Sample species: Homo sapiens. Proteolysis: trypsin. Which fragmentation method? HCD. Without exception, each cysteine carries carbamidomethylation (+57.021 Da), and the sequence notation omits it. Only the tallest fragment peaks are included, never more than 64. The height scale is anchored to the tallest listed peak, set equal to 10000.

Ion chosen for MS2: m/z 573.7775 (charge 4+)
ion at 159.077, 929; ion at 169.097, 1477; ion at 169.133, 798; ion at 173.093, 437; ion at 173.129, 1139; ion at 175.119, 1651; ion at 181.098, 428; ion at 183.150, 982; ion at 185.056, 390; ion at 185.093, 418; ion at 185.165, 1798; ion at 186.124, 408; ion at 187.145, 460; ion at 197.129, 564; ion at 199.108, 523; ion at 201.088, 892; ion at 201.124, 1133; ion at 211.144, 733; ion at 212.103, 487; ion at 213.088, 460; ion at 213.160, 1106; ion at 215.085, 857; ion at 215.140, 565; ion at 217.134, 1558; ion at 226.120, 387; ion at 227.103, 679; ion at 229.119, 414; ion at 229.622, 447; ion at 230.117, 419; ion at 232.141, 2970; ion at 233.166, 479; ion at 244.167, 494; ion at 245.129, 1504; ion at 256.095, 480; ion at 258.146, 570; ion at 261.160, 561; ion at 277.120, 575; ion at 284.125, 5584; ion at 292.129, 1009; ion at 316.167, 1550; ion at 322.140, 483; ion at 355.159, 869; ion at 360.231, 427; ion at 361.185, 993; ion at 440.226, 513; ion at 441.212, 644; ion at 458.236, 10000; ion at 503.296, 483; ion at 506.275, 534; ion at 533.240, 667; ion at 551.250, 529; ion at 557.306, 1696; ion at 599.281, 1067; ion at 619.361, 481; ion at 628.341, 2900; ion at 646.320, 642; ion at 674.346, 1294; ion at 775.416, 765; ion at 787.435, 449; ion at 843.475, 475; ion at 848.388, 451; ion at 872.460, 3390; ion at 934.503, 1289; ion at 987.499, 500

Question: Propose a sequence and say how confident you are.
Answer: SAYQTIDSAEAPADPFAVPEGR [confident]

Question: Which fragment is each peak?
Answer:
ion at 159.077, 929 b2; ion at 169.097, 1477 int(AP); ion at 169.133, 798 int(VP-CO); ion at 173.093, 437 int(AE-CO); ion at 173.129, 1139 unknown; ion at 175.119, 1651 y1; ion at 181.098, 428 y3++; ion at 183.150, 982 unknown; ion at 185.056, 390 unknown; ion at 185.093, 418 int(DP-CO); ion at 185.165, 1798 unknown; ion at 186.124, 408 unknown; ion at 187.145, 460 int(TI-CO); ion at 197.129, 564 int(VP); ion at 199.108, 523 int(PE-CO); ion at 201.088, 892 int(AE); ion at 201.124, 1133 int(ID-CO); ion at 211.144, 733 unknown; ion at 212.103, 487 int(QT-H2O); ion at 213.088, 460 int(DP); ion at 213.160, 1106 unknown; ion at 215.085, 857 unknown; ion at 215.140, 565 int(TI); ion at 217.134, 1558 int(PF-CO); ion at 226.120, 387 unknown; ion at 227.103, 679 int(PE); ion at 229.119, 414 int(ID); ion at 229.622, 447 y4++; ion at 230.117, 419 int(QT); ion at 232.141, 2970 y2; ion at 233.166, 479 unknown; ion at 244.167, 494 unknown; ion at 245.129, 1504 int(PF); ion at 256.095, 480 unknown; ion at 258.146, 570 unknown; ion at 261.160, 561 unknown; ion at 277.120, 575 unknown; ion at 284.125, 5584 int(PAD); ion at 292.129, 1009 int(YQ); ion at 316.167, 1550 int(PFA); ion at 322.140, 483 b3; ion at 355.159, 869 unknown; ion at 360.231, 427 unknown; ion at 361.185, 993 y3; ion at 440.226, 513 y4-H2O; ion at 441.212, 644 y4-NH3; ion at 458.236, 10000 y4; ion at 503.296, 483 unknown; ion at 506.275, 534 unknown; ion at 533.240, 667 b5-H2O; ion at 551.250, 529 b5; ion at 557.306, 1696 y5; ion at 599.281, 1067 int(PADPFA); ion at 619.361, 481 unknown; ion at 628.341, 2900 y6; ion at 646.320, 642 b6-H2O; ion at 674.346, 1294 unknown; ion at 775.416, 765 y7; ion at 787.435, 449 unknown; ion at 843.475, 475 unknown; ion at 848.388, 451 b8-H2O; ion at 872.460, 3390 y8; ion at 934.503, 1289 unknown; ion at 987.499, 500 y9